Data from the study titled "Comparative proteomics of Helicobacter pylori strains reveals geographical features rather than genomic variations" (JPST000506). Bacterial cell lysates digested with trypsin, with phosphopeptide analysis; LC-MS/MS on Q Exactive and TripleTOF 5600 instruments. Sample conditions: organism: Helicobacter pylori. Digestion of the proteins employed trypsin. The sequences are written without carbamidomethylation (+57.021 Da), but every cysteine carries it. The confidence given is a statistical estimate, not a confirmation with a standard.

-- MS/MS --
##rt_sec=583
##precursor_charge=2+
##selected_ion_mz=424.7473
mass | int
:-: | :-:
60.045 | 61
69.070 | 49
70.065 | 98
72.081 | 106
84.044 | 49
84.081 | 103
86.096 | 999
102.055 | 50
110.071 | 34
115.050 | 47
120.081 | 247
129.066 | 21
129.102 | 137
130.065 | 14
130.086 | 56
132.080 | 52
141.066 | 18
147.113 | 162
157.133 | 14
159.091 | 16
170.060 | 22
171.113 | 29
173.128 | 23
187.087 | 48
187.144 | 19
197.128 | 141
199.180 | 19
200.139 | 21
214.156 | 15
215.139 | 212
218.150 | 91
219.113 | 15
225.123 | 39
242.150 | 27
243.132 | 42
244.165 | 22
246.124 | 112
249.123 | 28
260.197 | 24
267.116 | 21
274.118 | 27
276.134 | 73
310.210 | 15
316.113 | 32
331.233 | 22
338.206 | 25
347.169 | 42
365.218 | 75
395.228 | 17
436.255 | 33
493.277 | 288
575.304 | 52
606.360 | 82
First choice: ELIGAFAK
Posterior probability: 0.99
Elemental formula: C40H65N9O11; Calculated monoisotopic mass: 847.4804 Da; Bonds covered: 6 of 7; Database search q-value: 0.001; Protein match: Fumarate hydratase class II (fumC, O25883); Observed mass: 847.480 Da; Residues whose order the peaks leave open: E1-L2
Ions assigned: {"imm L/I": 86.096, "y5": 493.277, "imm F": 120.081, "a2": 215.139, "y1": 147.113, "y1-H2O": 129.102, "imm K-NH3": 84.081, "y2": 218.150, "y6": 606.360, "y3": 365.218, "internal-GAF": 276.134, "y1-NH3": 130.086, "a1": 102.055, "imm E-H2O": 84.044, "b2": 243.132, "internal-GAFA": 347.169, "b2-H2O": 225.123, "y4": 436.255, "internal-IG": 171.113, "internal-IGA": 242.150, "b3-H2O": 338.206, "y2-H2O": 200.139, "internal-GA": 129.066, "b4-H2O": 395.228, "internal-AF": 219.113}